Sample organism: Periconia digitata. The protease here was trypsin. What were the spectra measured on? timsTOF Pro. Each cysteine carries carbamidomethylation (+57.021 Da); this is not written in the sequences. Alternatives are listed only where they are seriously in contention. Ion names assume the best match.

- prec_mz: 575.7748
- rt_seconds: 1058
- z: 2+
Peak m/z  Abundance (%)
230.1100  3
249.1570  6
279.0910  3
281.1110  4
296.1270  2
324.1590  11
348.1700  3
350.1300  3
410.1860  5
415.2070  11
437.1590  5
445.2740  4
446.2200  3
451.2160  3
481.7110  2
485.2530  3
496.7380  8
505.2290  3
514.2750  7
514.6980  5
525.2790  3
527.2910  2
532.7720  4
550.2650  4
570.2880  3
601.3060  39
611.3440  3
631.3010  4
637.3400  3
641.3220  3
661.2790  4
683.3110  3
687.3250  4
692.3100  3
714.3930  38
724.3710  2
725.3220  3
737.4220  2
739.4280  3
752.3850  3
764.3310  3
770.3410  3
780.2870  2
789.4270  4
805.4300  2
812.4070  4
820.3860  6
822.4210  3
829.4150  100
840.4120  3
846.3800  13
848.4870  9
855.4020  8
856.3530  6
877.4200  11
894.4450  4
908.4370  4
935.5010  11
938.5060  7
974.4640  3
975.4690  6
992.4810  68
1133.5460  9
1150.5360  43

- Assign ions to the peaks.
  350.1300	internal-AYD
415.2070	y(3)
437.1590	b(4)
496.7380	y(8)^2
514.2750	y(4)
601.3060	y(5)
714.3930	y(6)
829.4150	y(7)
855.4020	b(8)-H2O
974.4640	y(8)-H2O
975.4690	y(8)-NH3
992.4810	y(8)
1150.5360	precursor

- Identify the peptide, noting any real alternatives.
  SAYDLSVHMK (very high)

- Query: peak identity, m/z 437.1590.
  The peak at m/z 437.1590 is b(4): the first 4 residues (SAYD), charge 1+.